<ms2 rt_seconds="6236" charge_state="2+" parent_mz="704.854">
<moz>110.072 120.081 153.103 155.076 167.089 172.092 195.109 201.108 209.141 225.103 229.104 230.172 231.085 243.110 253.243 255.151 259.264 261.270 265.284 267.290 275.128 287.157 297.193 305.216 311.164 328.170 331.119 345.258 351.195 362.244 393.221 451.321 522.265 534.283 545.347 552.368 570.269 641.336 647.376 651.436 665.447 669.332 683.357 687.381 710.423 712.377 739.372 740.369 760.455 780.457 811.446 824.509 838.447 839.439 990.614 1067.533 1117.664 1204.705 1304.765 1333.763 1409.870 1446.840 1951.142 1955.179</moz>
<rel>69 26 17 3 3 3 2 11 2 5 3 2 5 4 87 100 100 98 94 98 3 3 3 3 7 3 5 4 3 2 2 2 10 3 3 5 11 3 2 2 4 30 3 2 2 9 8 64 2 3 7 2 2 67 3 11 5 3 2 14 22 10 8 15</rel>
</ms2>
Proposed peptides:
1. (+304.21)-GC(+57.02)FAVPMVHS (firm, 98%)
Calculated monoisotopic mass: 1407.6964 Da
Bonds covered: 6 of 9
Measured neutral mass: 1407.693 Da
Specificity: one end was not made by the enzyme
Stretches of unproven order: G1-C2, P6-M7, H9-S10
Peak assignments:
  243.110 y2
  570.269 y5
  522.265 b2
  669.332 b3
  740.369 b4
  839.439 b5
  1067.533 b7
  641.336 a3
  712.377 a4
  811.446 a5
  328.170 int VPM
  110.072 imm H
  120.081 imm F
  305.216 tag ion

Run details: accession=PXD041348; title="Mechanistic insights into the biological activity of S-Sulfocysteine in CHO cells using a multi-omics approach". The sample originates from Cricetulus griseus. Proteins were digested with trypsin. Instrument for these spectra: timsTOF Pro.